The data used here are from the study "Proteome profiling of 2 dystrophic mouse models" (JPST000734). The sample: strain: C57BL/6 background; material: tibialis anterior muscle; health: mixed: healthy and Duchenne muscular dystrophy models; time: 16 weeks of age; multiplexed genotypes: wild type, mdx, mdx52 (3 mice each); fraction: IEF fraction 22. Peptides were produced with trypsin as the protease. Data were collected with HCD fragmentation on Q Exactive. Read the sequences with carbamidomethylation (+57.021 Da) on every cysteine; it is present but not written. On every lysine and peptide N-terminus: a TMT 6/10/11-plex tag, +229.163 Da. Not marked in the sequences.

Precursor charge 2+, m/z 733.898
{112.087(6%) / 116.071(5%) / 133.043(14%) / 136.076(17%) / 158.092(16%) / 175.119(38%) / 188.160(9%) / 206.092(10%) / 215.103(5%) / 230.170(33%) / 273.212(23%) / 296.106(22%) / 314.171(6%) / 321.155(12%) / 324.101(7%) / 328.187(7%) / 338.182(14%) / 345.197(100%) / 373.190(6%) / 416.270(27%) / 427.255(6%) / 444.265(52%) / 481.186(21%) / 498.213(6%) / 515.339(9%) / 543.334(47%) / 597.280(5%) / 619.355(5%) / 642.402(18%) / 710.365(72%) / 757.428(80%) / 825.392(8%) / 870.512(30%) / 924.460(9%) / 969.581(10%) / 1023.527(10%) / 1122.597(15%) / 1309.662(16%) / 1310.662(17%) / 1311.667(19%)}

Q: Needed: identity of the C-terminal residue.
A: R = arginine.

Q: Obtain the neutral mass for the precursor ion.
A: That works out to 1465.781 Da: (m/z − 1.00728) × 2.

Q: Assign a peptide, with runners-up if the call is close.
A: DVVVDLVCYR (99%)

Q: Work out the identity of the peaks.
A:
- b(1), 345.197
- b(5), 757.428
- y(5), 710.365
- b(2), 444.265
- b(3), 543.334
- y(1), 175.119
- tag ion, 230.170
- b(6), 870.512
- a(2), 416.270
- internal CY-CO, 296.106
- y(3)-NH3, 481.186
- b(4), 642.402
- Imm-Y, 136.076
- y(1)-NH3, 158.092
- y(9), 1122.597
- Imm-C(cam), 133.043
- y(2), 338.182
- y(2)-NH3, 321.155
- y(8), 1023.527
- b(7), 969.581
- y(7), 924.460
- a(3), 515.339
- y(6), 825.392
- internal CY, 324.101
- internal VDL, 328.187
- y(3), 498.213
- internal VVD, 314.171
- internal LVC, 373.190
- internal VVDL, 427.255
- Imm-R-NH3, 112.087
- internal VD, 215.103
- y(4), 597.280

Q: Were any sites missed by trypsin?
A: Zero missed sites.